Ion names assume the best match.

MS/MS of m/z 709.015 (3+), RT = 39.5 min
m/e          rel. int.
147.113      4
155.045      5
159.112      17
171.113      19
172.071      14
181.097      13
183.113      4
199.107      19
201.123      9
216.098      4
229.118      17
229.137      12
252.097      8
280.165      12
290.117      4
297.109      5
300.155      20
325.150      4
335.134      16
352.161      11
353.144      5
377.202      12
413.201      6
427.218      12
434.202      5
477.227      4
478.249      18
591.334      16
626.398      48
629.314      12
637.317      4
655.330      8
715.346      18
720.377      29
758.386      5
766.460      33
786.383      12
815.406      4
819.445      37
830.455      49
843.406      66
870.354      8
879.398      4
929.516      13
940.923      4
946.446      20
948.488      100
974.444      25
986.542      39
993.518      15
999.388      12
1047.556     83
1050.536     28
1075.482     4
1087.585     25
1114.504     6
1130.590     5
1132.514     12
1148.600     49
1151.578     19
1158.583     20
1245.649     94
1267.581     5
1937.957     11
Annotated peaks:
| m/z | ion |
|---|---|
| 843.406 | b9 |
| 830.455 | y7 |
| 626.398 | y5 |
| 986.542 | y9-CH4SO |
| 766.460 | y7-CH4SO |
| 1050.536 | y9 |
| 974.444 | b10 |
| 1087.585 | y10-CH4SO |
| 946.446 | a10 |
| 1151.578 | y10 |
| 715.346 | b7 |
| 993.518 | y8 |
| 929.516 | y8-CH4SO |
| 786.383 | b8 |
| 1132.514 | b12 |
| 1114.504 | b12-H2O |
| 413.201 | b9-H2O^2 |
| 758.386 | a8 |
| 815.406 | a9 |
| 637.317 | y18^3 |
| 940.923 | b18^2 |
| 290.117 | internal GMT |
| 216.098 | b2 |
Proposed sequence: TNRGASQAGMTGYGM[+15.9949]PRQIL (confidence 0.99)
Modifications: oxidation on M15; Formula: C87H145N29O29S2; Calculated mass: 2124.0204 Da; Explained intensity: 38%; Protein: Transgelin-2 (TAGLN2, P37802); Location: 180-199; Species: Homo sapiens; Measured neutral mass: 2124.023 Da; Order not shown by the fragments: T1-N2, R3-Q7, G14-M15, P16-Q18

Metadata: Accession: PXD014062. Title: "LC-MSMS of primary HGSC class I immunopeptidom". Sample: Homo sapiens. The sample: material: ovarian tumor tissue; clinical group: high-grade serous ovarian carcinoma; extract: MHC class I immunoprecipitated peptides (W6/32). Take into account that no protease digestion was applied to these peptides. Instrument used: Q Exactive HF.